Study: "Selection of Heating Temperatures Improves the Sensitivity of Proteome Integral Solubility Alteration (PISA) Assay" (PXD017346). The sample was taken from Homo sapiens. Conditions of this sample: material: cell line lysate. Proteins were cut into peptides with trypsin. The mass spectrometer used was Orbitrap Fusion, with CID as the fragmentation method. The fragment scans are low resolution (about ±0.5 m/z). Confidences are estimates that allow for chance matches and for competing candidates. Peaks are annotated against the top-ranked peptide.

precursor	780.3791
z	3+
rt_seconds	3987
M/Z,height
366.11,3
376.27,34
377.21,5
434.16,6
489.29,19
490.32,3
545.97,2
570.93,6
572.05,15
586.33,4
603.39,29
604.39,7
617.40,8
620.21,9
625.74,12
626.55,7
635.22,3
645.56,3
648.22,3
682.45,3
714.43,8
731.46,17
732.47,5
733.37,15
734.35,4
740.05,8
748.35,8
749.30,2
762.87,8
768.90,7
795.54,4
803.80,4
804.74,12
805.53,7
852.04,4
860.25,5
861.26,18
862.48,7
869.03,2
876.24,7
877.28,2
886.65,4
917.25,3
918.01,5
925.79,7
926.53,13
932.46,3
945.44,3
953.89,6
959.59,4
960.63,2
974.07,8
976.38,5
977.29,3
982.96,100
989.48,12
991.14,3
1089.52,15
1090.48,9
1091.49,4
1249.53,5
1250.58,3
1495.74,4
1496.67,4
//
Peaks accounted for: 376.27 y1 +K[+229.1629]; 489.29 y2 +L; 603.39 y3 +N; 731.46 y4 +Q; 959.59 y6 +DL; 740.05 y10++; 803.80 y11++ +Q; 434.16 b3 +C[+57.0215]C[+57.0215]L; 620.21 b4 +W; 733.37 b5 +I; 861.26 b6 +Q; 976.38 b7 +D; 1089.52 b8 +L; 1249.53 b9 +C[+57.0215]; 748.35 b11++ +MD; 804.74 b12++ +L; 869.03 b13++ +Q; 586.33 y3-NH3; 714.43 y4-NH3; 625.74 y8++ or b9++; 377.21 y1 13C; 490.32 y2 13C; 604.39 y3 13C; 732.47 y4 13C; 734.35 b5 13C; 960.63 y6 13C; 977.29 b7 13C; 1090.48 b8 13C
Match: C[+57.0215]C[+57.0215]LWIQDLC[+57.0215]MDLQNLK[+229.1629]
ID confidence: high
Runners-up: n/a
Formula: C97[13C]4H164N25[15N]O29S4
Calculated mass: 2338.1145 Da
Mass error: +0.4 ppm
Intensity explained: 48%
Bonds covered: 13 of 15
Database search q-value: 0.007
Residues the ladder does not order: C1-L3